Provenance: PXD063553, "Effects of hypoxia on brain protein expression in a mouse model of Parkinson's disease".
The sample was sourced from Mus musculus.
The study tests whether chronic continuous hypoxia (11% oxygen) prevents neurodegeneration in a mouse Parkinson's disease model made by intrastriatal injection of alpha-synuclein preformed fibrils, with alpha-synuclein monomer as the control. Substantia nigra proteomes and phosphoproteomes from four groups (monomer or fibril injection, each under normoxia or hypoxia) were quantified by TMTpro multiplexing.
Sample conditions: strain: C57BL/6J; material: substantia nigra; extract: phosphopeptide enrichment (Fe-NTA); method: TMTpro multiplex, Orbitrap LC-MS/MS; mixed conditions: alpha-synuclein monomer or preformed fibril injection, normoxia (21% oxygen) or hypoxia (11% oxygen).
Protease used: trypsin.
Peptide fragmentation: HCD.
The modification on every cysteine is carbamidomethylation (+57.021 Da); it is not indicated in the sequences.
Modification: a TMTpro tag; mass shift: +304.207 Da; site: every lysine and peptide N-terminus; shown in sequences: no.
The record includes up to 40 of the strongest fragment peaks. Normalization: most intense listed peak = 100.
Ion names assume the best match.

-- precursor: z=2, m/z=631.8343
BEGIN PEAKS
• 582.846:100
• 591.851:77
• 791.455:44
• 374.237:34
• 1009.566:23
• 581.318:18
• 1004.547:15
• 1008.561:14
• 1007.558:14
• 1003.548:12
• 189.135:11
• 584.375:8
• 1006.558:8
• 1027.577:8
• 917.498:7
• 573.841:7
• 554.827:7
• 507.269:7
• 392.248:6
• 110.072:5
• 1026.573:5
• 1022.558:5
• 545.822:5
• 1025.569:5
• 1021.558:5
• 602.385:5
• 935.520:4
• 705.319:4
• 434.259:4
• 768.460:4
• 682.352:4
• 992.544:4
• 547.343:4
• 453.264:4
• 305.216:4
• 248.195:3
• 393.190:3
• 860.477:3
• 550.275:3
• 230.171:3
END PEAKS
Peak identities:
y4: 581.318
y6 +PI: 791.455
b3 +S[Phospho]PI: 682.352
b3-H3PO4: 584.375
p-H3PO4^2: 582.846
intact tag: 305.216
Peptide: S[Phospho]PIYRSR
Posterior probability: 85%
Modified residues: phosphorylation on S1; Elemental formula: C46[13C]7H89N14[15N]2O17P; Theoretical neutral mass: 1261.6505 Da; Precursor error: +2.8 ppm; Intensity explained: 35%; Bond coverage: 2 of 6; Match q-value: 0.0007; Order taken from the database: P2-I3, Y4-R7